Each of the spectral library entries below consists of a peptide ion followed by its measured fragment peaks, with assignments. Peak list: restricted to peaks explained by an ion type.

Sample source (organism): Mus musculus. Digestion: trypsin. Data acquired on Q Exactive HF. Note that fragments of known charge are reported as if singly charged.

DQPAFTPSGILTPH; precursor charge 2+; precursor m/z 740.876
[141.10,11] int(PA-CO);
[156.08,12] y1;
[169.10,23] int(PA);
[226.08,5] b2-H2O;
[227.07,9] b2-NH3;
[235.12,12] y2-H2O;
[244.09,39] b2;
[253.13,41] y2;
[316.17,21] int(PAF);
[320.16,1] int(AFT);
[323.13,1] b3-H2O;
[324.12,1] b3-NH3;
[341.14,6] b3;
[354.18,10] y3;
[355.20,5] int(PSGI);
[411.23,3] y8++;
[412.18,9] b4;
[417.21,21] int(PAFT);
[449.25,3] y4-H2O;
[461.75,2] y9++;
[467.26,3] y4;
[468.28,2] int(PSGIL);
[526.28,1] y10-H2O++;
[531.26,1] a5;
[559.25,3] b5;
[569.33,17] int(PSGILT);
[637.36,3] y6;
[660.30,3] b6;
[724.40,3] y7;
[803.44,4] y8-H2O;
[821.45,78] y8;
[904.48,2] y9-H2O;
[922.50,30] y9;
[1069.57,26] y10;
[1140.60,8] y11;
[1219.65,12] y12-H2O;
[1237.66,100] y12
Est. probability: 99%

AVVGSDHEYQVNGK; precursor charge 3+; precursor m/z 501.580
[143.12,65] a2;
[147.11,4] y1;
[171.11,22] b2;
[187.11,2] y2-NH3;
[204.13,14] y2;
[267.11,3] int(HE);
[301.15,10] y3-NH3;
[318.18,15] y3;
[397.15,3] int(GSDH);
[417.25,6] y4;
[579.76,2] y10-H2O++;
[588.77,3] y10++;
[608.77,4] y11-NH3++;
[708.37,4] y6;
[777.35,4] b8-H2O;
[837.41,5] y7;
[974.47,23] y8;
[1233.55,73] y11;
[1314.60,35] y12-H2O;
[1332.62,100] y12
Est. probability: 99%

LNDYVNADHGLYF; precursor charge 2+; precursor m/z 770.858
[166.09,16] y1;
[211.11,12] b2-NH3;
[228.13,68] b2;
[329.15,45] y2;
[343.16,100] b3;
[393.14,30] int(NDY);
[636.31,16] y5;
[822.37,11] y7;
[936.42,78] y8;
[1035.49,39] y9;
[1082.46,8] b10-NH3;
[1099.48,39] b10;
[1195.54,20] b11-NH3;
[1198.55,12] y10;
[1212.57,26] b11;
[1313.58,71] y11
Est. probability: 99%

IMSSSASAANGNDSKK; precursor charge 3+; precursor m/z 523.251
[157.06,3] int(SS-H2O);
[159.08,5] int(SA);
[175.07,5] int(SS);
[217.14,100] a2;
[245.13,7] b2;
[362.24,6] y3;
[727.83,12] y15++;
[745.35,12] y7-NH3;
[762.37,44] y7;
[833.41,40] y8;
[904.45,9] y9;
[991.48,38] y10;
[1236.59,13] y13;
[1323.62,64] y14
Est. probability: 99%

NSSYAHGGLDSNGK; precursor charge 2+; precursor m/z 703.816
[147.11,13] y1;
[174.09,10] a2;
[186.12,5] y2-H2O;
[202.08,52] b2;
[204.13,29] y2;
[223.11,5] int(SY-CO);
[251.10,6] int(SY);
[271.10,17] b3-H2O;
[289.11,9] b3;
[318.18,6] y3;
[405.21,50] y4;
[434.17,21] b4-H2O;
[442.71,22] y9++;
[520.24,9] y5;
[660.27,24] b6;
[690.34,13] y7;
[729.36,13] y8-H2O;
[747.36,100] y8;
[884.42,83] y9;
[955.46,44] y10;
[1002.42,20] b10;
[1118.53,20] y11;
[1203.50,8] b12;
[1205.55,27] y12;
[1292.59,18] y13
Est. probability: 99%

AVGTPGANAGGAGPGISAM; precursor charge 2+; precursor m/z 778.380
[143.12,18] a2;
[150.06,76] y1;
[155.08,7] int(PG);
[159.08,61] int(GT);
[171.11,64] b2;
[201.12,8] int(IS);
[212.10,23] int(GPG);
[221.10,30] y2;
[228.13,15] b3;
[268.17,12] int(PGI);
[308.13,12] y3;
[311.17,17] b4-H2O;
[329.18,100] b4;
[340.16,17] int(PGAN);
[411.20,16] int(PGANA);
[575.28,54] y6;
[632.30,23] y7;
[650.32,12] b8-H2O;
[739.37,36] b9;
[796.40,12] b10;
[924.46,11] b12;
[963.46,13] b13-H2O;
[981.47,84] b13;
[1117.54,12] b15-H2O;
[1135.55,97] b15;
[1227.58,58] y15
Est. probability: 99%